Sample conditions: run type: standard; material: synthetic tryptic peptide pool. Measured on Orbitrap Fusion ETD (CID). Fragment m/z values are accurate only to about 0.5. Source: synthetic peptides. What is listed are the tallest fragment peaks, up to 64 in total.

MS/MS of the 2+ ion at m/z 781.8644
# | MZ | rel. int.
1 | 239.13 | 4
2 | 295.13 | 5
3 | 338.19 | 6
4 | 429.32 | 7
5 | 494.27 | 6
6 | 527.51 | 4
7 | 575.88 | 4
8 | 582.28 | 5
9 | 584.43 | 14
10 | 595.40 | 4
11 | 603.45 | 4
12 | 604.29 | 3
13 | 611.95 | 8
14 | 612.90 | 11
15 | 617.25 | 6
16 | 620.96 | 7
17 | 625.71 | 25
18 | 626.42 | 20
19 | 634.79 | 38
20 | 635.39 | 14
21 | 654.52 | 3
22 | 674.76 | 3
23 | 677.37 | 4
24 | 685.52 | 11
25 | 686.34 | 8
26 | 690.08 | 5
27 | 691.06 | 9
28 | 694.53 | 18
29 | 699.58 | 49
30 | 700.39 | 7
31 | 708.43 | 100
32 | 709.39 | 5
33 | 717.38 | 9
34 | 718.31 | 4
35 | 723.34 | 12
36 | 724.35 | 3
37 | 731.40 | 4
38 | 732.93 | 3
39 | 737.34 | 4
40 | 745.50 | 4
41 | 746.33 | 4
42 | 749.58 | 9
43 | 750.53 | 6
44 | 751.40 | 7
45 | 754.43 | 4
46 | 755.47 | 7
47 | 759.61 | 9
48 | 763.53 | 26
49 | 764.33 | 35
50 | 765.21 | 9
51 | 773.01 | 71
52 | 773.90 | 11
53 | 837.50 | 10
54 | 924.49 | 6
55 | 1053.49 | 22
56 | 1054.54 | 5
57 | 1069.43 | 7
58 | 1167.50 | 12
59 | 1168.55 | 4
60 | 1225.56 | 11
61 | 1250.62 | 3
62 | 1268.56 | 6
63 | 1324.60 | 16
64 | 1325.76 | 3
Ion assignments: {"b2": 239.13, "y2": 295.13, "b3": 338.19, "b4": 494.27, "b10++": 584.43, "b5": 595.40, "b11++": 634.79, "b12++": 708.43, "b6": 723.34, "b6 iso1": 724.35, "y12++": 731.40, "parent-H2O++": 773.01, "b7": 837.50, "b8": 924.49, "b9": 1053.49, "b9 iso1": 1054.54, "y9": 1069.43, "b10": 1167.50, "b10 iso1": 1168.55, "y10": 1225.56, "b11-H2O": 1250.62, "b11": 1268.56, "y11": 1324.60, "y11 iso1": 1325.76}
Interpretation: THVRTQNSENTFE - 0.99
Modifications: none | Formula: C64H99N21O25 | Calculated mass: 1561.7121 Da | Precursor mass error: +1.4 ppm | Backbone bonds with an ion: 12 of 12 | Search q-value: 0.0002 | Measured neutral mass: 1561.714 Da